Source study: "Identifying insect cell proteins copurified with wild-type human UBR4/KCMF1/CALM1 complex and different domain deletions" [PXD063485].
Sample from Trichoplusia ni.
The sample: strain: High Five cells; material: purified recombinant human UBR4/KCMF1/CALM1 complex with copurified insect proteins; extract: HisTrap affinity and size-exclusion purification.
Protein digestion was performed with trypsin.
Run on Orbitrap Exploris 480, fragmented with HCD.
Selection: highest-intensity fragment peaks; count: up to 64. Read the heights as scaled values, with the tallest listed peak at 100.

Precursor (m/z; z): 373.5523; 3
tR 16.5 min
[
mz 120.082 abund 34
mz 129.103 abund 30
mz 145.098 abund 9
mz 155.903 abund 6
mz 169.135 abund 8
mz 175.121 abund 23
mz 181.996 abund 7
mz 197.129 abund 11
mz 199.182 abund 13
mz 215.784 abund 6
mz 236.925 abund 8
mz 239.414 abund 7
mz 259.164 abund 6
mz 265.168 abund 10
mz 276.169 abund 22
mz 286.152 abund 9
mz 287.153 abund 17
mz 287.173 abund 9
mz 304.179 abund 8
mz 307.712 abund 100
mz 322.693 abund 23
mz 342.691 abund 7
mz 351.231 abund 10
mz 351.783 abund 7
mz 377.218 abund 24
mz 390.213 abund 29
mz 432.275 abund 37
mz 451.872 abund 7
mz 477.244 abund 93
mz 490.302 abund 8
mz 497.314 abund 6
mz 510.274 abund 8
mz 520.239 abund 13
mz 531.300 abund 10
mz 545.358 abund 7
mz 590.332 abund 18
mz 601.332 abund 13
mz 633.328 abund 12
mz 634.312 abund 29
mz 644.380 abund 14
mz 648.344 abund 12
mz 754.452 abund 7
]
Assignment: FRKPLSSQR 99%
Monoisotopic mass: 1117.6356 Da
Precursor error: -0.5 ppm
Bonds covered: 6 of 8
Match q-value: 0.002
Source protein: Small ribosomal subunit protein uS9m (LOC113495099, A0A7E5VMG1)
Protein's organism: Trichoplusia ni
Assigned peaks:
y4: 477.244
b3: 432.275
imm. F: 120.082
y3: 390.213
y1: 175.121
y5: 590.332
b2-NH3: 287.153
b4^2: 265.168
y2-NH3: 286.152
b2: 304.179